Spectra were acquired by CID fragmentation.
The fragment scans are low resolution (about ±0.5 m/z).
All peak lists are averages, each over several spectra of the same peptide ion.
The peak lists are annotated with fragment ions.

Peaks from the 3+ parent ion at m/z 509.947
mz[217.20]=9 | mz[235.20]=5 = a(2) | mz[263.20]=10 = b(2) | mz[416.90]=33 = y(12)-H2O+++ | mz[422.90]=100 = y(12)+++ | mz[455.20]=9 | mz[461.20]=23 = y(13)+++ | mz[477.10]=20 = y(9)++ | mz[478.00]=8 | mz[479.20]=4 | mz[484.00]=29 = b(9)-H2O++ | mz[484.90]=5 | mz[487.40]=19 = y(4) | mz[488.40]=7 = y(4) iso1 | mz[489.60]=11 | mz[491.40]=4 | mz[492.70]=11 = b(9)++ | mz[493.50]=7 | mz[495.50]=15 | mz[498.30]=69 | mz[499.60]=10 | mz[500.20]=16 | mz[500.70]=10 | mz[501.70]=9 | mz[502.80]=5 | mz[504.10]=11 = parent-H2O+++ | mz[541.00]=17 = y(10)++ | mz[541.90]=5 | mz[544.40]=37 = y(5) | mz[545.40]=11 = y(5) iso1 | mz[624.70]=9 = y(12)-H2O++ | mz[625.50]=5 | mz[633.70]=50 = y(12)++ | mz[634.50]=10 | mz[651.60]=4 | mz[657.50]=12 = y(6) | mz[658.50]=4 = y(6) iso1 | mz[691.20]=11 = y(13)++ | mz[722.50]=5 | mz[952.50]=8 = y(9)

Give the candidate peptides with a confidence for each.
FDGKKPPTLGPNTR
Confidence in the match: very high
Runners-up: none

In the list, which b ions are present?
b2 and b9.